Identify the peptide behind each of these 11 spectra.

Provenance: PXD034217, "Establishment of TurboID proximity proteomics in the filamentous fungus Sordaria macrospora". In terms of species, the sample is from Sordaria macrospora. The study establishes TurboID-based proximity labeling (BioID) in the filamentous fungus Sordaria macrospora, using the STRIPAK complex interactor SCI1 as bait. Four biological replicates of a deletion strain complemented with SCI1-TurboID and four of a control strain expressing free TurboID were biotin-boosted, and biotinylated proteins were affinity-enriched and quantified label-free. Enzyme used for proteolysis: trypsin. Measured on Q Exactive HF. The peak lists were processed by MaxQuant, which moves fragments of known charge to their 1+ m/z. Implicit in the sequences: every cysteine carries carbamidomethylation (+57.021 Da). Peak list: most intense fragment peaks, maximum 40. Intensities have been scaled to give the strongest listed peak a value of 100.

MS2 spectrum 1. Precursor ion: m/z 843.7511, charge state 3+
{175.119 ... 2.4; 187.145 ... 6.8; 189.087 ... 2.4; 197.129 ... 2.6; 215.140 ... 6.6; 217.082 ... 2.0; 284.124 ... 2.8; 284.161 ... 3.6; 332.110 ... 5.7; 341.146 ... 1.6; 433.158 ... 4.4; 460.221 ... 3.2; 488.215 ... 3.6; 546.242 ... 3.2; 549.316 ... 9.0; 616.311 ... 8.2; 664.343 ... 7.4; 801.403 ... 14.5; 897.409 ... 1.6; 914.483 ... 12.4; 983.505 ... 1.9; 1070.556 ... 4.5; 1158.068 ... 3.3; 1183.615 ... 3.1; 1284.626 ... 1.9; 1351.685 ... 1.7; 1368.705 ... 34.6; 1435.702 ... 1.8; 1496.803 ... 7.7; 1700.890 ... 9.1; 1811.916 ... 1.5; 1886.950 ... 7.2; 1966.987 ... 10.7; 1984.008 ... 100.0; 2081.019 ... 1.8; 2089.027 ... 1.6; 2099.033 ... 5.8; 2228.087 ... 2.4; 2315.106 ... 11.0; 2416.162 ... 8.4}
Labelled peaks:
175.119,y1
187.145,a2
189.087,internal-TS
197.129,b2-H2O
215.140,b2
217.082,internal-SE
284.124,internal-PGE
284.161,b3-H2O
332.110,internal-SED
341.146,internal-PGEG
433.158,internal-TSED
488.215,internal-PGEGF
546.242,b5
549.316,y4
616.311,internal-PGEGFK
664.343,y5
801.403,y6
914.483,y7
983.505,y18-H2O++
1158.068,y21++
1351.685,y12-NH3
1368.705,y12
1496.803,y13
1700.890,y15
1811.916,y16-H2O
1886.950,y17
1966.987,y18-NH3
1984.008,y18
2081.019,y19-H2O
2099.033,y19
2228.087,y20
2315.106,y21
2416.162,y22
Proposed sequence: ITSEDPGEGFKPSNGVLHDLNFR
Reliability: 99%
Lower-ranked matches: none close

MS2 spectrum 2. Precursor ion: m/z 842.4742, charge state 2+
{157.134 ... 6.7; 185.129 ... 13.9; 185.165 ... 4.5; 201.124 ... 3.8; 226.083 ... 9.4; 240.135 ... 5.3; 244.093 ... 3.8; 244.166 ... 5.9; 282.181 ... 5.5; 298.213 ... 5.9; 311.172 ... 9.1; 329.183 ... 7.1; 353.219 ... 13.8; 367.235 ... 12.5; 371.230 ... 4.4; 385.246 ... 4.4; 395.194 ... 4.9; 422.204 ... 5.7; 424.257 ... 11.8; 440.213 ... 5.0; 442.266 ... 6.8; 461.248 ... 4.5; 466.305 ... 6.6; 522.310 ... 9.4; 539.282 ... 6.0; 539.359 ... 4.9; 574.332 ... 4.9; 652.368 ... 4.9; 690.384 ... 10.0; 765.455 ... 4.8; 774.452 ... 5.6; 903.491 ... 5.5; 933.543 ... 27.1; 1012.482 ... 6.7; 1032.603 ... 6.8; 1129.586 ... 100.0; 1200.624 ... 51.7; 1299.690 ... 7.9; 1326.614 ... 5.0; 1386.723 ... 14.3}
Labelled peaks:
157.134,a2
185.129,b2
201.124,internal-IS
298.213,b3
311.172,internal-LSQ-H2O
329.183,internal-LSQ
367.235,b4-H2O
371.230,internal-ISVA
385.246,b4
461.248,y4
466.305,b5-H2O
574.332,y5
774.452,y7
903.491,y8
1129.586,y10
1200.624,y11
1299.690,y12
1386.723,y13
Proposed sequence: ALISVAPEETVLSQAR
Reliability: 99%
Lower-ranked matches: none close

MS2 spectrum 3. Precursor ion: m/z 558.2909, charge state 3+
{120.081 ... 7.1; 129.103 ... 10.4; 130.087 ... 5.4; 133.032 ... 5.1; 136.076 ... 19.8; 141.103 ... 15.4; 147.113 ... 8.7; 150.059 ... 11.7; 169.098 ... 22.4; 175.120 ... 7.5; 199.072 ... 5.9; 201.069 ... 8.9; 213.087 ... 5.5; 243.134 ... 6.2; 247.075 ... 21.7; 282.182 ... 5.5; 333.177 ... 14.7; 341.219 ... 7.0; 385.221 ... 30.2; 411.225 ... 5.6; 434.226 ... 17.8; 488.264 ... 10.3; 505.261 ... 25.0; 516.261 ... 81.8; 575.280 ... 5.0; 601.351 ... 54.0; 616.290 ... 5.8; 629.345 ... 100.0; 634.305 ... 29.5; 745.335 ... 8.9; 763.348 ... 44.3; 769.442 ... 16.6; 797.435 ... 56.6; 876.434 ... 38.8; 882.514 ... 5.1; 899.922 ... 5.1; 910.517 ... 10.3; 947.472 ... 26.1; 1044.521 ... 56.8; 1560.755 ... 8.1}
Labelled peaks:
129.103,y1-H2O
130.087,y1-NH3
141.103,internal-PA-CO
147.113,y1
169.098,internal-PA
243.134,internal-LE
282.182,internal-IPA
333.177,y3
385.221,b3
411.225,internal-PALE
434.226,y4
488.264,a4
505.261,y5
516.261,b4
601.351,a5
616.290,y6-H2O
629.345,b5
634.305,y6
745.335,y7-H2O
763.348,y7
769.442,a7
797.435,b7
876.434,y8
910.517,b8
947.472,y9
1044.521,y10
Proposed sequence: RVEMIPALEEATGEK
Reliability: 99%
Lower-ranked matches: none close

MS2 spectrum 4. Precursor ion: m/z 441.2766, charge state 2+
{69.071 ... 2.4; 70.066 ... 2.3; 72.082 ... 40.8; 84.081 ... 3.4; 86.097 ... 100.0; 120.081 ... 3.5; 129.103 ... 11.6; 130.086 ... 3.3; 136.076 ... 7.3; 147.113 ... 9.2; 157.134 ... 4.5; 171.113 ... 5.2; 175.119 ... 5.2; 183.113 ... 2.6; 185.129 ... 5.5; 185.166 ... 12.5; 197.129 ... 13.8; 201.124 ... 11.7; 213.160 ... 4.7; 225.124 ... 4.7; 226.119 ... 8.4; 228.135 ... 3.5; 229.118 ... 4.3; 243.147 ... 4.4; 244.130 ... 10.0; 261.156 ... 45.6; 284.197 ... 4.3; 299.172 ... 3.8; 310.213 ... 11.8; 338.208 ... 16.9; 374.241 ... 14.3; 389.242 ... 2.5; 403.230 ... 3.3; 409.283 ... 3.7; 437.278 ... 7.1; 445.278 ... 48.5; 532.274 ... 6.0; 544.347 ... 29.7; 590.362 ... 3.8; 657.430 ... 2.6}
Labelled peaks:
72.082,immonium V
84.081,immonium K-NH3
86.097,immonium L/I
129.103,y1-H2O
130.086,y1-NH3
147.113,y1
157.134,internal-AI-CO
171.113,internal-VA
185.129,internal-AI
185.166,internal-IV-CO
197.129,a2
213.160,internal-IV
225.124,b2
228.135,internal-IN
243.147,y2-H2O
244.130,y2-NH3
261.156,y2
284.197,internal-IVA
299.172,internal-AIN
310.213,a3
338.208,b3
374.241,y3
409.283,a4
437.278,b4
445.278,y4
544.347,y5
657.430,y6
Proposed sequence: (-17.03)-QLIVAINK
Reliability: 99%
Lower-ranked matches: none close

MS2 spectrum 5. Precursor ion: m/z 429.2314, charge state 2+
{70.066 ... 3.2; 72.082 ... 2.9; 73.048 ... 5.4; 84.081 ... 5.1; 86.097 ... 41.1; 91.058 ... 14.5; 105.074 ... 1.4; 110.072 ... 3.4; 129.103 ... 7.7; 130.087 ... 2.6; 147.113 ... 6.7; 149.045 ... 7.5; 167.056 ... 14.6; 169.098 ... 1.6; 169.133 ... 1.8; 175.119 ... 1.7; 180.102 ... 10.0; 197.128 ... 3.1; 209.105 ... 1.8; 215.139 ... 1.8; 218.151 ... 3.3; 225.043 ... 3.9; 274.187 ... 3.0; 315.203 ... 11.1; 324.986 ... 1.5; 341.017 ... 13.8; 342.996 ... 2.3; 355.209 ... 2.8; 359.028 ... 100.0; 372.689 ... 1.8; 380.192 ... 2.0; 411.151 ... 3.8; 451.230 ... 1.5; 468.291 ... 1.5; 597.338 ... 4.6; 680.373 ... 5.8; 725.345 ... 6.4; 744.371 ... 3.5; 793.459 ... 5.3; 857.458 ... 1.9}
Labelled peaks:
84.081,immonium K-NH3
86.097,immonium L/I
110.072,immonium H
129.103,y1-H2O
130.087,y1-NH3
147.113,y1
197.128,b2-CH4SO
218.151,y2
355.209,y3
372.689,y6++
380.192,internal-ELH
451.230,internal-ELHA
468.291,y4
597.338,y5
680.373,y6-CH4SO
744.371,y6
857.458,precursor
Proposed sequence: LM(+15.99)ELHAK
Reliability: 99%
Lower-ranked matches: none close

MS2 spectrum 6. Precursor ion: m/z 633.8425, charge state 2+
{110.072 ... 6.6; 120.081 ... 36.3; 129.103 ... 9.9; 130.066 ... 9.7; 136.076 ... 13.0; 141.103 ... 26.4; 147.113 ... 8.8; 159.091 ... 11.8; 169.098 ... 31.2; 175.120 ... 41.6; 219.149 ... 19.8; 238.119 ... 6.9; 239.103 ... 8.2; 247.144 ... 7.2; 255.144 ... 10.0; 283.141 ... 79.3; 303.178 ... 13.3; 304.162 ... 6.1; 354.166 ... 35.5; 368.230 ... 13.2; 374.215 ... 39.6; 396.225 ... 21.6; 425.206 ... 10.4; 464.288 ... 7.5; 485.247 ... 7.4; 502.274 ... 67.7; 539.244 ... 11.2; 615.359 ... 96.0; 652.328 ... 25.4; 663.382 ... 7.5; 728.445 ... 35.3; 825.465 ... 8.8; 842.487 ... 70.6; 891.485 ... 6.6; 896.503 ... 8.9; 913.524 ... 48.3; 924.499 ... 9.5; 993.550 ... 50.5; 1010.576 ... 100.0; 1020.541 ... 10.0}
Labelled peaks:
120.081,immonium F
175.120,y1
219.149,a2
247.144,b2
304.162,y2
663.382,y5
891.485,y7
1020.541,y8
Proposed sequence: VFEDIVIFER
Reliability: 90%
Lower-ranked matches: none close

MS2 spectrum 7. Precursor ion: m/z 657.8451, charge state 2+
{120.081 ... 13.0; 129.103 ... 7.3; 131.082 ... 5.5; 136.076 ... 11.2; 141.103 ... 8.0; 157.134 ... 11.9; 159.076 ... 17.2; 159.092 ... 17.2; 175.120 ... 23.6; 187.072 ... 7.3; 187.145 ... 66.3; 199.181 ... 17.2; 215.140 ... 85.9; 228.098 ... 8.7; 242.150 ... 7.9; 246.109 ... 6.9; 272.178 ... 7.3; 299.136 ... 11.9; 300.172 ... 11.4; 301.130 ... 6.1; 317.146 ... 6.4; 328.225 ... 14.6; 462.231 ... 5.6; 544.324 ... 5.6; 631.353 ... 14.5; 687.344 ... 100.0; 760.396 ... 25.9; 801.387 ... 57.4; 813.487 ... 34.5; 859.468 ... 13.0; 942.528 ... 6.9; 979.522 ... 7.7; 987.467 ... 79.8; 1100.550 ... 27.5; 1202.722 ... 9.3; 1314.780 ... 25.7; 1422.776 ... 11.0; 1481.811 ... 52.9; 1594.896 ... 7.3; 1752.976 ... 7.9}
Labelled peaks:
131.082,internal-TG-CO
159.076,internal-TG
159.092,immonium W
175.120,y1
187.072,internal-GE
187.145,a2
215.140,b2
272.178,internal-IW-CO
300.172,internal-IW
301.130,internal-WN
328.225,b3
462.231,y4
687.344,y6
801.387,y7
987.467,y8
1100.550,y9
Proposed sequence: TLIWNPQTGER
Reliability: 99%
Lower-ranked matches: none close

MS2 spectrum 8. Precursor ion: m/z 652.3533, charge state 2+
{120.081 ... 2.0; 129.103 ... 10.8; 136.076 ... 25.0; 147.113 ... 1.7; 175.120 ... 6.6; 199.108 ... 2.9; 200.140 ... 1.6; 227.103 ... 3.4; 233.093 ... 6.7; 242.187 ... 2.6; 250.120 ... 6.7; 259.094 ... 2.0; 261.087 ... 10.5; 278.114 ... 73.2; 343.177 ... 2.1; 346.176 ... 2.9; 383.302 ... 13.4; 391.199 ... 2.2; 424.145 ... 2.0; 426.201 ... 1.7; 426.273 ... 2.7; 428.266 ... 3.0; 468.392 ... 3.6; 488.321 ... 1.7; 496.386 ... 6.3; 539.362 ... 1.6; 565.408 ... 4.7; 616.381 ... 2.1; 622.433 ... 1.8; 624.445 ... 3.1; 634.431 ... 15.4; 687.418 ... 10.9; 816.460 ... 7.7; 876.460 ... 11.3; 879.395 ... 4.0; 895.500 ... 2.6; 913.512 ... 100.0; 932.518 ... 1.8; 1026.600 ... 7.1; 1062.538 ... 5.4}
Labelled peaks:
136.076,immonium Y
175.120,y1
199.108,internal-PE-CO
227.103,internal-PE
250.120,a2
261.087,b2-NH3
278.114,b2
391.199,b3
426.201,internal-PEAQ
488.321,y4
616.381,y5
687.418,y6
816.460,y7
895.500,y8-H2O
913.512,y8
1026.600,y9
Proposed sequence: YNIPEAQTVIR
Reliability: 99%
Lower-ranked matches: none close

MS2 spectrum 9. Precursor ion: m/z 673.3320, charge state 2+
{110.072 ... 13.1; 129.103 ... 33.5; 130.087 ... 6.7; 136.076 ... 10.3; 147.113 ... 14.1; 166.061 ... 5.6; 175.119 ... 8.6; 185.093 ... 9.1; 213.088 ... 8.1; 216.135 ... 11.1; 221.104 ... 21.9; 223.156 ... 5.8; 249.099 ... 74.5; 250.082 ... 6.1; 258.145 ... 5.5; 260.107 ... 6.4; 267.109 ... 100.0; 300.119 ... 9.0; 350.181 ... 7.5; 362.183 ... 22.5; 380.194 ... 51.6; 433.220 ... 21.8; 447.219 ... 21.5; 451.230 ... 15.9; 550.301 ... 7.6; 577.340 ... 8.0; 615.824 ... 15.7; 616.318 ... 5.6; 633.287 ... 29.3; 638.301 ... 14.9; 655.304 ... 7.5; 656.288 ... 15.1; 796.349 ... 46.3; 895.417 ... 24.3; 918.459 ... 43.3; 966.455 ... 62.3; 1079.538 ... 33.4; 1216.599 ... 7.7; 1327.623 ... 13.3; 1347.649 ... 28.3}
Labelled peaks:
129.103,y1-H2O
130.087,y1-NH3
136.076,immonium Y
147.113,y1
185.093,a2
213.088,b2
300.119,b3
577.340,y5
615.824,y11++
918.459,y8
Proposed sequence: DPSKPDEPAYVK
Reliability: 90%
Lower-ranked matches: none close

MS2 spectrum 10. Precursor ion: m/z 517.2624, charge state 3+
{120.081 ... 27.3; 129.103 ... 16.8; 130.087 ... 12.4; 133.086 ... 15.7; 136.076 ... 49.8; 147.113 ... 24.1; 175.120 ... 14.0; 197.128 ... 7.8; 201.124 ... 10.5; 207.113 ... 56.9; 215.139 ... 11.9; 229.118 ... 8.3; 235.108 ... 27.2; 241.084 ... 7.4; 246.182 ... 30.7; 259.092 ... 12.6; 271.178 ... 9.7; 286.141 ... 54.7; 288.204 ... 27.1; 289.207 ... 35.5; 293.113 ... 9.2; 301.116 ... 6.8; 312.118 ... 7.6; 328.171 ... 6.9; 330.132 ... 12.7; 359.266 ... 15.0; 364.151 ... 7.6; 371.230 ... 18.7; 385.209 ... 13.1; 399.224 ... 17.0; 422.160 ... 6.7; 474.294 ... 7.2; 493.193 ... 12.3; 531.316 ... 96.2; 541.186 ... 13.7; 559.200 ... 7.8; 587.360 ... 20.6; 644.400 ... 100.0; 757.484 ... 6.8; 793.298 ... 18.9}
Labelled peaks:
129.103,y1-H2O
130.087,y1-NH3
136.076,immonium Y
147.113,y1
201.124,internal-DL-CO
207.113,a2
229.118,internal-DL
235.108,b2
241.084,internal-EE-H2O
246.182,y2
259.092,internal-EE
286.141,internal-LGD
293.113,internal-YE
301.116,internal-AND
312.118,internal-EEA-H2O
330.132,internal-EEA
359.266,y3
364.151,b3
385.209,internal-GDIV
399.224,internal-DLLG
422.160,internal-YEE
474.294,y4
493.193,b4
531.316,y5
644.400,y6
757.484,y7
793.298,b7
Proposed sequence: AYEEANDLLGDIVK
Reliability: 99%
Lower-ranked matches: none close

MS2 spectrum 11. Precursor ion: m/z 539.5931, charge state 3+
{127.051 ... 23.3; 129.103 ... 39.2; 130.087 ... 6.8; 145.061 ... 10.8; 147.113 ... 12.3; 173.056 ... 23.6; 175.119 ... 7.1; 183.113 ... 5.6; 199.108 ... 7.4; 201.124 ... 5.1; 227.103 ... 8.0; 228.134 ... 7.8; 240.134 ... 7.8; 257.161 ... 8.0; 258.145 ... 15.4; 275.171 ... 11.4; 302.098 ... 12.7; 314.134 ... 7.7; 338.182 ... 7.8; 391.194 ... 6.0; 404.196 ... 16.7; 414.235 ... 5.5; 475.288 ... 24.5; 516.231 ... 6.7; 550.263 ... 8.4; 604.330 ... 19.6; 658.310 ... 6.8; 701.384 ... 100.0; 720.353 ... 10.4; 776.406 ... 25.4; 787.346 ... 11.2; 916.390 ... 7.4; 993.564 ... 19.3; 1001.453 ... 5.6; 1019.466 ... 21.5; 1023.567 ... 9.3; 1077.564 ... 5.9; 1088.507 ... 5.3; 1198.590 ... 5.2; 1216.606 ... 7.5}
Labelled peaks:
129.103,y1-H2O
130.087,y1-NH3
145.061,a2
147.113,y1
173.056,b2
183.113,internal-SI-H2O
199.108,internal-EP-CO
201.124,internal-SI
227.103,internal-EP
257.161,y2-H2O
258.145,y2-NH3
275.171,y2
302.098,b3
314.134,internal-PES
475.288,y4
516.231,internal-KEEE
604.330,y5
658.310,b6
701.384,y6
787.346,b7
916.390,b8
1088.507,y9
1198.590,y10-H2O
1216.606,y10
Proposed sequence: GDEVKEEEPESIQK
Reliability: 99%
Lower-ranked matches: none close